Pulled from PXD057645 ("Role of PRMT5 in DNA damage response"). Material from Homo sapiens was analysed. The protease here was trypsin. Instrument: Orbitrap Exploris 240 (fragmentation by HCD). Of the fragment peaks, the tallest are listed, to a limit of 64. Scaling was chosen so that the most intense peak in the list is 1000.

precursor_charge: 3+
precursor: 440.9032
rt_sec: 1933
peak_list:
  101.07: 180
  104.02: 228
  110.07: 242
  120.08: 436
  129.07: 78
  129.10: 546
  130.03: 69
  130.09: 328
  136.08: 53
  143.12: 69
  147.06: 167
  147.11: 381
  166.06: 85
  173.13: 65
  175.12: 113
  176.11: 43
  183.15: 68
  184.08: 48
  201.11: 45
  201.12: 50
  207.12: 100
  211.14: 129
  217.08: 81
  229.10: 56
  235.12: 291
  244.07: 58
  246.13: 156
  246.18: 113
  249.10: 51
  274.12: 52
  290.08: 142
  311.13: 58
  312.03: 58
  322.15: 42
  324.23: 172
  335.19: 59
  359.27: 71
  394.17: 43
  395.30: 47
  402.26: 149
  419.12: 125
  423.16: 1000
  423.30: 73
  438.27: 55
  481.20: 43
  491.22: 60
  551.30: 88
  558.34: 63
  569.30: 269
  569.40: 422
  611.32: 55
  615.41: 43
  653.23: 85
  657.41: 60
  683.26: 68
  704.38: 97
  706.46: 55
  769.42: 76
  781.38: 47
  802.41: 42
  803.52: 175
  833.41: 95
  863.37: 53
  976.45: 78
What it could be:
* VC(+71.04)DEPHPLLVK [0.90]
Elemental formula: C59H97N15O17S | Error: -2.3 ppm | Backbone bonds with an ion: 8 of 10 | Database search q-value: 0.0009 | Measured neutral mass: 1319.688 Da | Residues the ladder does not order: D3-E4, P7-L8
Matched peaks: 147.11 = y1 | 246.18 = y2 | 359.27 = y3 | 569.40 = y5 | 706.46 = y6 | 803.52 = y7 | 402.26 = y7(2+) | 611.32 = y10(2+) | 274.12 = b2 | 129.10 = y1-H2O | 130.09 = y1-NH3 | 246.13 = a2 | 324.23 = int PLL | 419.12 = int C(+71.04)DE | 423.30 = int PLLV | 558.34 = int PHPLL | 657.41 = int PHPLLV | 110.07 = imm H